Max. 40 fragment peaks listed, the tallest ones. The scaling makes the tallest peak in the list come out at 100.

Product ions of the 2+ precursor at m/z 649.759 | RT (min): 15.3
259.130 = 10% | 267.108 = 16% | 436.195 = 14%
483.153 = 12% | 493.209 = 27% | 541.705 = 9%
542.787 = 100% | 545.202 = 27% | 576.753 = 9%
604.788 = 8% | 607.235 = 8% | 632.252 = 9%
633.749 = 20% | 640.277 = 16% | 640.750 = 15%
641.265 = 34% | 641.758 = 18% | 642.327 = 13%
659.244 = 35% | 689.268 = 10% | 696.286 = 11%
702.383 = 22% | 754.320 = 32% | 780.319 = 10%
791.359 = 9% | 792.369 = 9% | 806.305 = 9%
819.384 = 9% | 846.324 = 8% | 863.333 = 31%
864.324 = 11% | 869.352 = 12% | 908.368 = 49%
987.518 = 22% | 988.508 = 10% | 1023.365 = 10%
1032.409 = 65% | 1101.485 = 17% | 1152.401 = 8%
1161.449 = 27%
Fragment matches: y(4)+ (493.209), y(5)+ +F (640.277), y(6)+ +N (754.320), y(7)+ +D (869.352), y(8)+ +Y (1032.409), y(9)+ +E (1161.449), b(2)+ +HE (267.108), b(4)+ +YD (545.202), b(5)+ +N (659.244), b(6)+ +F (806.305), b(7)+ +G (863.333), b(8)+ +C[+57.0215] (1023.365), b(9)+ +E (1152.401), y(2)-NH3+ (259.130), p-H2O++ (640.750)
Assignment: HEYDNFGC[+57.0215]EK
Estimated confidence: 99%
Modified residues: carbamidomethylation on C8
Chemical formula: C55H75N15O20S
Explained intensity: 43%
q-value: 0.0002
Neutral mass: 1297.503 Da

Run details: Sample from Adineta vaga. The sample: material: whole animal soluble protein extract. Cleavage enzyme: trypsin. The instrument in this experiment was timsTOF Pro.